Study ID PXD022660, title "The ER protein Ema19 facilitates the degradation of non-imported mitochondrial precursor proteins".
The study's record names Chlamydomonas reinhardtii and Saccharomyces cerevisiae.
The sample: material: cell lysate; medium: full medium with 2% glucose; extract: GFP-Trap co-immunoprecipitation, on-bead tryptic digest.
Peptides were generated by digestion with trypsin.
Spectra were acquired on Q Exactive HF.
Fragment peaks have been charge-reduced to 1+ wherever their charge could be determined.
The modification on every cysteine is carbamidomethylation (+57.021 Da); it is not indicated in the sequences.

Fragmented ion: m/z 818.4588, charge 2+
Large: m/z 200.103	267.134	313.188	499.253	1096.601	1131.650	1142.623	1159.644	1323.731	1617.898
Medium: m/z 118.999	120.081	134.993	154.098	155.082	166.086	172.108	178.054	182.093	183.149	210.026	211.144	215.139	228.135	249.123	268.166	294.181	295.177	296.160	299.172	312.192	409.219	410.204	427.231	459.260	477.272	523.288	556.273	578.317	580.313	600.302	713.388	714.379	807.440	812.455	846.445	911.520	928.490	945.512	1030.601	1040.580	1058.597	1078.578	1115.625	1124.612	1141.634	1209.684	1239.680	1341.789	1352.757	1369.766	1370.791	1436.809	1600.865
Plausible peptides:
- QALILKQFGIAASEF (confidence 35%)
- anything else (confidence 65%)
Labelled peaks:
* 166.09 = y1 +F
* 1323.73 = y12
* 1436.81 = y13 +L
* 200.10 = b2 +QA
* 313.19 = b3 +L
* 1341.79 = b13
* 182.09 = b2-H2O
* 295.18 = b3-H2O
* 296.16 = b3-NH3
* 172.11 = a2
* 120.08 = imm. F